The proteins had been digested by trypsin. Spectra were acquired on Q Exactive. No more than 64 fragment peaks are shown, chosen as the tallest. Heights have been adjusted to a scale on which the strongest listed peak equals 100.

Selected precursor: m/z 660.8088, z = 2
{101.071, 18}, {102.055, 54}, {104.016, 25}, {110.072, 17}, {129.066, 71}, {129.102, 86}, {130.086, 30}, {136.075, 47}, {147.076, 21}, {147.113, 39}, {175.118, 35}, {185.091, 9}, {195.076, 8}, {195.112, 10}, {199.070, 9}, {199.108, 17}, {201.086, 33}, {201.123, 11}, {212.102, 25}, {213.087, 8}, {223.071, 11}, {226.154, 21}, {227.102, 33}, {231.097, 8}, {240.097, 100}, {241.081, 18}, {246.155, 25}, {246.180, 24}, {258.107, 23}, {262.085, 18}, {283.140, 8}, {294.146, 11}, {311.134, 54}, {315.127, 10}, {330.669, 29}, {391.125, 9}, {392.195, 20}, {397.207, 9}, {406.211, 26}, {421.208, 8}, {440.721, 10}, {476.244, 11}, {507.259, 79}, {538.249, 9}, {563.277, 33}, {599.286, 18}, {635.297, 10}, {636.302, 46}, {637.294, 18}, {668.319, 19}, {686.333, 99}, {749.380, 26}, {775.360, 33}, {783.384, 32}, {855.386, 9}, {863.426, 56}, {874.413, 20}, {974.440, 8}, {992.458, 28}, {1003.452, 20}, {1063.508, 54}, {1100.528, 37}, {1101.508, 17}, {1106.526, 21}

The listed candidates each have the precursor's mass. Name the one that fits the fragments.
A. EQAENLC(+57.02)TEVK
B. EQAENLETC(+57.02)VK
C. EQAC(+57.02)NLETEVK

B, i.e. EQAENLETC(+57.02)VK. Matching b and y ions: 8 for A, 10 for B and 5 for C.

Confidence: confident
Peak assignments: {"101.071": "Imm-Q", "102.055": "a1", "129.102": "y1-H2O", "130.086": "y1-NH3", "147.113": "y1", "240.097": "b2-H2O", "241.081": "b2-NH3", "246.180": "y2", "258.107": "b2", "311.134": "b3-H2O", "315.127": "int(AEN)", "391.125": "int(ETC(+57.02))", "406.211": "y3", "507.259": "y4", "636.302": "y5", "749.380": "y6", "863.426": "y7", "992.458": "y8", "1063.508": "y9"}